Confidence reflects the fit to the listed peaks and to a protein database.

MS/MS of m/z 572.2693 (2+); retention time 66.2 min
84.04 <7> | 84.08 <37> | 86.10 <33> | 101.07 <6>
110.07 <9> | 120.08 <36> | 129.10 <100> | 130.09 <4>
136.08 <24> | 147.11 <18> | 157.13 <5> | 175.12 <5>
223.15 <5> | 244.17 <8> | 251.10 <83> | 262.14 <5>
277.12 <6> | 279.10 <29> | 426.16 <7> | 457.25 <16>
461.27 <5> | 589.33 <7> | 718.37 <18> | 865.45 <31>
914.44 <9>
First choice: DYFEQAKDK
How sure: 99%
Could also be: nothing close
PTMs: none | Monoisotopic mass: 1142.5244 Da | Precursor error: -0.3 ppm | Backbone bonds with an ion: 6 of 8 | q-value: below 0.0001 | Protein's organism: Caenorhabditis elegans | Neutral mass: 1142.524 Da | Order not fixed by the main ion series: D1-Y2, A6-K7
Annotation: imm. E-H2O at 84.04, imm. K-NH3 at 84.08, imm. Q at 101.07, imm. F at 120.08, y1-H2O at 129.10, y1-NH3 at 130.09, imm. Y at 136.08, y1 at 147.11, a2 at 251.10, y2 at 262.14, int. FE at 277.12, b2 at 279.10, b3 at 426.16, y4 at 461.27, y5 at 589.33, y6 at 718.37, y7 at 865.45

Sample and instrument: The sample was sourced from Caenorhabditis elegans. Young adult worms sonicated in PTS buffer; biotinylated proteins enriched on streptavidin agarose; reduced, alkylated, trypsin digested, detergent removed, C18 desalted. Conditions of this sample: material: whole animals, neuronal proteins labelled by TurboID; genotype: pan-neuronal pkc-1(A160E) gain of function; pan-neuronal TurboID; time: young adult; extract: streptavidin-enriched proteins, total peptides. Protein digestion was performed with trypsin. Note that the data were acquired on Q Exactive HF with HCD fragmentation.